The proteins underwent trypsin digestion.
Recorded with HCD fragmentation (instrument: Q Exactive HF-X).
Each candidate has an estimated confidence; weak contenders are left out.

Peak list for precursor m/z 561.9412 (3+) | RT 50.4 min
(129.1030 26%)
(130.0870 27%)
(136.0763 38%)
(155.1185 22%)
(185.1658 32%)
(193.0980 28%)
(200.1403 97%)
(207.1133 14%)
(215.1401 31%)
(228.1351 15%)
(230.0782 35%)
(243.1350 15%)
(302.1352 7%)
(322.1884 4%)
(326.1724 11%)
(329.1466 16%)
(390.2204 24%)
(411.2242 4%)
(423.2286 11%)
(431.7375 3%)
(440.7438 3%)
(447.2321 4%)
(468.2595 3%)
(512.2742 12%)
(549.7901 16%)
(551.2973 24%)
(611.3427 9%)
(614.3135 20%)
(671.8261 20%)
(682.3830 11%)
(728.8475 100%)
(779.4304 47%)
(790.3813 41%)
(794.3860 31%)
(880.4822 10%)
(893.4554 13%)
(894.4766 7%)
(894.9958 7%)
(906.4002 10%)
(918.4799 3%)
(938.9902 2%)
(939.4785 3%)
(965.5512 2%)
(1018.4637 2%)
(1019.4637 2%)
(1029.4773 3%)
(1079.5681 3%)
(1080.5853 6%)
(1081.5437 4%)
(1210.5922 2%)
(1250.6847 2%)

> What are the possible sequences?
1) NINDEYRLDQTFR - confident, 99%

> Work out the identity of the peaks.
728.8475 -> y11^2 | 200.1403 -> a2 | 136.0763 -> Y immonium | 230.0782 -> internal-ND | 551.2973 -> y4 | 614.3135 -> y9^2 | 671.8261 -> y10^2 | 549.7901 -> y8^2 | 228.1351 -> b2 | 322.1884 -> y2 | 1081.5437 -> y8-NH3 | 468.2595 -> y7^2 | 918.4799 -> y7-NH3 | 1210.5922 -> y9-NH3